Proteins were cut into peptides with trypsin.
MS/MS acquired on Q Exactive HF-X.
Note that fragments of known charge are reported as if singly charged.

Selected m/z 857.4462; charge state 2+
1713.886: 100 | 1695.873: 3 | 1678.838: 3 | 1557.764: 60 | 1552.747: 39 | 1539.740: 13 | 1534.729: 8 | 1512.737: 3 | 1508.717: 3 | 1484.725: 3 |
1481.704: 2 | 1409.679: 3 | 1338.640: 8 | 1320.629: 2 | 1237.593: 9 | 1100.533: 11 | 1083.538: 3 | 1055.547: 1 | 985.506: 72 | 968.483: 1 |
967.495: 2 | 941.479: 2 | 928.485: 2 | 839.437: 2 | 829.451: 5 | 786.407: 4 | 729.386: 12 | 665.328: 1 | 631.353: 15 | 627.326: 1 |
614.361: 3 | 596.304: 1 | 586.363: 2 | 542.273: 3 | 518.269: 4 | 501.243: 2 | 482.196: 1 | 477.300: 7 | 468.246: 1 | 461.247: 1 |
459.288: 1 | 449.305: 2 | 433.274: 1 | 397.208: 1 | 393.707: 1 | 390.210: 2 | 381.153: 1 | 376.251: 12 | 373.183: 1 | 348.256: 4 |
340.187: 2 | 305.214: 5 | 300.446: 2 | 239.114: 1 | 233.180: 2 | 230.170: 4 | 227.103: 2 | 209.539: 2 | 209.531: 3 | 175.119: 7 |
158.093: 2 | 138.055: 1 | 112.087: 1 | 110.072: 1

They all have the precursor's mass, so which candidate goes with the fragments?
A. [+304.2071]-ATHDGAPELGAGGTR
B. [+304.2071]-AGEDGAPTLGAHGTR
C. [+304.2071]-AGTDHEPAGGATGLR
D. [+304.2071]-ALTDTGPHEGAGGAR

Option A: [+304.2071]-ATHDGAPELGAGGTR. b and y ions that find a matching peak: 18 for A, 4 for B, 9 for C and 3 for D.

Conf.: 0.99
Fragment annotation: {"110.072": "immonium H", "112.087": "immonium R-NH3", "158.093": "y1-NH3", "175.119": "y1", "227.103": "PE internal", "239.114": "TH internal", "305.214": "tag ion", "340.187": "PEL internal", "348.256": "a1", "373.183": "y4-NH3", "376.251": "b1", "381.153": "HDGA internal", "390.210": "y4", "397.208": "PELG internal", "449.305": "a2", "459.288": "b2-H2O", "461.247": "y5", "468.246": "PELGA internal", "477.300": "b2", "501.243": "y6-NH3", "518.269": "y6", "542.273": "b8++", "586.363": "a3", "614.361": "b3", "627.326": "b10++", "631.353": "y7", "729.386": "b4", "786.407": "b5", "839.437": "b6-H2O", "928.485": "y10", "967.495": "y11-H2O", "968.483": "y11-NH3", "985.506": "y11", "1055.547": "a8", "1083.538": "b8", "1100.533": "y12", "1237.593": "y13", "1320.629": "y14-H2O", "1338.640": "y14", "1713.886": "prec"}